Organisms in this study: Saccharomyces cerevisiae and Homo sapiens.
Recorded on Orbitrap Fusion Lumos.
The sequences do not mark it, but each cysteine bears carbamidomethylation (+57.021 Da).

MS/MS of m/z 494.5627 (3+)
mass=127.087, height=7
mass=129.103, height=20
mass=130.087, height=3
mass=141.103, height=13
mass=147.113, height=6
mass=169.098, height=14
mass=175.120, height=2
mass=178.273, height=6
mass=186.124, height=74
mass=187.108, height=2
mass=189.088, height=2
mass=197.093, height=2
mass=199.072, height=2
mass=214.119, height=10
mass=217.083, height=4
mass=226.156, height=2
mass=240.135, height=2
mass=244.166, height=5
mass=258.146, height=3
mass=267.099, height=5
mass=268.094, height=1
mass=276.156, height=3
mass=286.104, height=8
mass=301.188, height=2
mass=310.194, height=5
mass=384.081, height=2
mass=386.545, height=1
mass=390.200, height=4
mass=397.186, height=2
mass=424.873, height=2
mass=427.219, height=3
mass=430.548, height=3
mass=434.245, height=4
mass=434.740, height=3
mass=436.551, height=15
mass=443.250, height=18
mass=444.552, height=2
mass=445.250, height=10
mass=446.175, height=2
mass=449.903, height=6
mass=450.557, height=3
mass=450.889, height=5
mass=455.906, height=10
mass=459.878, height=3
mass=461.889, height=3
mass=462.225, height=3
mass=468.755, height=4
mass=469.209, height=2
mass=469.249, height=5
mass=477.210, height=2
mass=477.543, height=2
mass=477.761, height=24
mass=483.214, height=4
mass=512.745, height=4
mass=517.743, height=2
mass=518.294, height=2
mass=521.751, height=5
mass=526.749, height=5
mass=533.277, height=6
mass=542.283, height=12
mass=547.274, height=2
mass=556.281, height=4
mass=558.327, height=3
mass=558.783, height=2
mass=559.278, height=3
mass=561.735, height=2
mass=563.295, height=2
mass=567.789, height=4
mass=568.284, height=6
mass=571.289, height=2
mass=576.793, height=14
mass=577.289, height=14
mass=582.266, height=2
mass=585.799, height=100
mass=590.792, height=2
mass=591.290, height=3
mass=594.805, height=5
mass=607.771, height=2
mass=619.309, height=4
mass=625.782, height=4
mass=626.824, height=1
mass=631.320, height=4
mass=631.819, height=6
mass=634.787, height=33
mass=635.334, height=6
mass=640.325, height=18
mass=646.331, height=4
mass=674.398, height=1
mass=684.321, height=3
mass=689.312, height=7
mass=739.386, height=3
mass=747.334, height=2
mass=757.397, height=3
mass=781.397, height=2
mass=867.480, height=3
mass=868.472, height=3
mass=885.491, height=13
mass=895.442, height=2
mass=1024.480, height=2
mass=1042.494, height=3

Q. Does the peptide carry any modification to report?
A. Yes, this peptide carries phosphorylation on S5.

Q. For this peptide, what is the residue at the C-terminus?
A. Lysine, i.e. K.

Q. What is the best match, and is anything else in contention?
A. NVSES[+79.9663]PNRKNEK (prob. 99%)

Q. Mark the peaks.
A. 585.799 y10-H3PO4 2+, 186.124 a2, 634.787 y10 2+, 477.761 y8-H3PO4 2+, 129.103 y1-H2O, 443.250 y7 2+, 169.098 int(VS-H2O), 885.491 y7, 542.283 y9-H3PO4 2+, 214.119 b2, 635.334 y11-H3PO4 2+, 147.113 y1, 526.749 y8 2+, 434.245 y7-H2O 2+, 390.200 y3, 625.782 y10-H2O 2+, 217.083 int(SE), 130.087 y1-NH3, 434.740 y7-NH3 2+, 258.146 y2-H2O, 684.321 y11 2+, 739.386 int(PNRKNE), 867.480 y7-H2O, 276.156 y2, 868.472 y7-NH3, 197.093 b2-NH3, 189.088 int(SE-CO), 199.072 int(SE-H2O), 518.294 y4, 384.081 int(SES[+79.9663]), 187.108 int(VS), 582.266 y9-H2O 2+, 517.743 y8-H2O 2+, 674.398 y5